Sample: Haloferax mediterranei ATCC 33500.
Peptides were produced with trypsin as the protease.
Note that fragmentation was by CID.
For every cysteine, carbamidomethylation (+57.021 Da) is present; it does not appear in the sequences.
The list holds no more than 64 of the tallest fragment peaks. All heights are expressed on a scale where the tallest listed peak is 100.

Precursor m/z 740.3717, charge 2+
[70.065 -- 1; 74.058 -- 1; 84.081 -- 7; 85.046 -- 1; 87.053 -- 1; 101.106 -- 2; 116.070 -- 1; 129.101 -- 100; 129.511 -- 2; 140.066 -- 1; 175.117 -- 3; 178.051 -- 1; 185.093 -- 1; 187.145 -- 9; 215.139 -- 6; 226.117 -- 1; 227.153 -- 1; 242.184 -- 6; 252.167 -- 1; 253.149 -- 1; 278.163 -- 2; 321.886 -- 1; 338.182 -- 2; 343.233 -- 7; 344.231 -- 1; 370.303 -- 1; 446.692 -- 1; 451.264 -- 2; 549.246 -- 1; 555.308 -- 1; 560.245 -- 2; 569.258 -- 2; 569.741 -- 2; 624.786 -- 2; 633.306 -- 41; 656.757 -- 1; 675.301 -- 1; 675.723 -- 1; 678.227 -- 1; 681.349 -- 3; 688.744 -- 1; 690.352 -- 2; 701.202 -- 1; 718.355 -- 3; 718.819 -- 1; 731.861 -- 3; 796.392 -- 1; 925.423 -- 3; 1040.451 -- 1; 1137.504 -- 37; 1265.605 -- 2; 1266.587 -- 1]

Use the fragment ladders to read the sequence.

A neutral mass of 1478.729 Da follows from the precursor at m/z 740.3717 with charge 2+.

y series from the C-terminal end, starting value H2O + H+ (19.018):
y1 175.117: +156.099 = R
y2 338.182: +163.065 = Y
y3 451.264: +113.082 = L/I
y5 681.349: +230.085 = possibly E + T (order not shown)
y6 796.392: +115.043 = D
y7 925.423: +129.031 = E
y8 1040.451: +115.028 = D
y9 1137.504: +97.053 = P
y10 1265.605: +128.101 = K
How far from the last y ion to MH+? 214.13 = possibly L/I + T (order not shown)

We read the b series from the N-terminus, starting from a proton (1.007):
b2 215.139: +214.132 = possibly L/I + T (order not shown)
b3 343.233: +128.094 = K
b5 555.308: +212.075 = possibly D + P (order not shown)

From these steps alone: [gap 214.132]KPDED[gap 230.085]LYR. L is written for L/I.

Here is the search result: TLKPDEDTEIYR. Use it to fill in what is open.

The gap of 214.132 is TL, calculated 214.132.
The gap of 230.085 is TE, calculated 230.090.
The whole peptide comes to 1478.725 Da, against 1478.729 measured.

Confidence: high
Assigned peaks: immonium P at 70.065; immonium K-17 at 84.081; immonium K at 101.106; y(1) at 175.117; a(2) at 187.145; b(2) at 215.139; LK internal at 242.184; y(2) at 338.182; b(3) at 343.233; y(3) at 451.264; b(5) at 555.308; y(9)-18^2+ at 560.245; y(9)^2+ at 569.258; y(10)-17^2+ at 624.786; y(10)^2+ at 633.306; y(5) at 681.349; prec-17^2+ at 731.861; y(6) at 796.392; y(7) at 925.423; y(8) at 1040.451; y(9) at 1137.504; y(10) at 1265.605